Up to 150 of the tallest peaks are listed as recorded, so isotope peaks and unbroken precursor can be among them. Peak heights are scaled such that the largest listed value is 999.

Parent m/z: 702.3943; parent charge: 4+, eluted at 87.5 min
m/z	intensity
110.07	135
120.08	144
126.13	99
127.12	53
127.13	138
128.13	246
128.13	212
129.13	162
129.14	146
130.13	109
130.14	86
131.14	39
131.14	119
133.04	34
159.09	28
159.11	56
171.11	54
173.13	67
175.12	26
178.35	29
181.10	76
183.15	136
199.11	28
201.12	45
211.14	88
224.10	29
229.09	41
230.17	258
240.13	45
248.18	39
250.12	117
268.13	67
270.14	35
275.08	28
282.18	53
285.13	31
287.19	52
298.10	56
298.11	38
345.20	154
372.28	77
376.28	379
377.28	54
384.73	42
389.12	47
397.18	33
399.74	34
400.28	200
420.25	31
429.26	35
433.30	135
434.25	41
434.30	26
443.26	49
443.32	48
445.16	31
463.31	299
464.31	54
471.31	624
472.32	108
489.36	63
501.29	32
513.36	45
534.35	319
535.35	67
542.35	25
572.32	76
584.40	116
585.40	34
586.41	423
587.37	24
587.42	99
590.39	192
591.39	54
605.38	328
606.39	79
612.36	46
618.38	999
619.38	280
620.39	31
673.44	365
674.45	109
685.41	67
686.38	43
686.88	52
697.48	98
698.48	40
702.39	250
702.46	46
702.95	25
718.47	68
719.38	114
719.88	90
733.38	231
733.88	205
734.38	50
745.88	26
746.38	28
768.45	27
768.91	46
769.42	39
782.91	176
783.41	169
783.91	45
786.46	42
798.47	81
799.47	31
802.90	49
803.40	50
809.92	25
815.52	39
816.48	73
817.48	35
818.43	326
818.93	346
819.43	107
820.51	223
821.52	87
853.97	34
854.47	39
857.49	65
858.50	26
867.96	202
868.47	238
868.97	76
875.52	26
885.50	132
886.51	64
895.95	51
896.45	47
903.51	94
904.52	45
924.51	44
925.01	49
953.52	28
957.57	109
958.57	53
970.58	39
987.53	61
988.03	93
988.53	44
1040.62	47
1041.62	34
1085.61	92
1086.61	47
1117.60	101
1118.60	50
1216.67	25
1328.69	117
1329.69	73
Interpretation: [+229.1629]-N[+0.9840]GVALTALDQDHVAVLGSPLAASK[+229.1629]
Estimated probability: 99%
Precursor mass error: -5.7 ppm
Share of listed intensity explained: 45%
Backbone bonds with an ion: 20 of 23
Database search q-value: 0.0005
Protein match: Nucleolar protein 11 (NOL11, Q9H8H0)
Precursor neutral mass: 2805.548 Da
Assignments: y1 = 376.28; y2 = 463.31; y3 = 534.35; y4 = 605.38; y5 = 718.47; y6 = 815.52; b1 = 345.20; b3 = 501.29; b4 = 572.32; b5 = 685.41; b6 = 786.46; b7 = 857.49; b8 = 970.58; b9 = 1085.61; b11 = 1328.69; b12^2+ = 733.38; b13^2+ = 782.91; b14^2+ = 818.43; b15^2+ = 867.96; b16^2+ = 924.51; y4-H2O = 587.37; b6-H2O = 768.45; b14-NH3^2+ = 809.92; b18-H2O^2+ = 987.53; b18-NH3^2+ = 988.03; int(PLA) = 282.18; imm. H = 110.07; intact tag = 230.17; reporter ion = 126.13; reporter ion = 127.12; reporter ion = 127.13; reporter ion = 128.13; reporter ion = 128.13; reporter ion = 129.13; reporter ion = 129.14; reporter ion = 130.13; reporter ion = 130.14; reporter ion = 131.14; reporter ion = 131.14; y1 M+1 = 377.28; y2 M+1 = 464.31; y3 M+1 = 535.35; y4 M+1 = 606.39; b12^2+ M+1 = 733.88; b12^2+ M+2 = 734.38; b13^2+ M+1 = 783.41; b13^2+ M+2 = 783.91; b14^2+ M+1 = 818.93; b14^2+ M+2 = 819.43; b7 M+1 = 858.50; b15^2+ M+1 = 868.47; b15^2+ M+2 = 868.97; b16^2+ M+1 = 925.01; b18-NH3^2+ M+1 = 988.53; b9 M+1 = 1086.61; b11 M+1 = 1329.69

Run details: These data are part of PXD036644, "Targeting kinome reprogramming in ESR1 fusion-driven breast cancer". The study covers Homo sapiens and Mus musculus. Protein digestion was performed with trypsin. For these measurements the instrument was LTQ Orbitrap and fragmentation was done by HCD.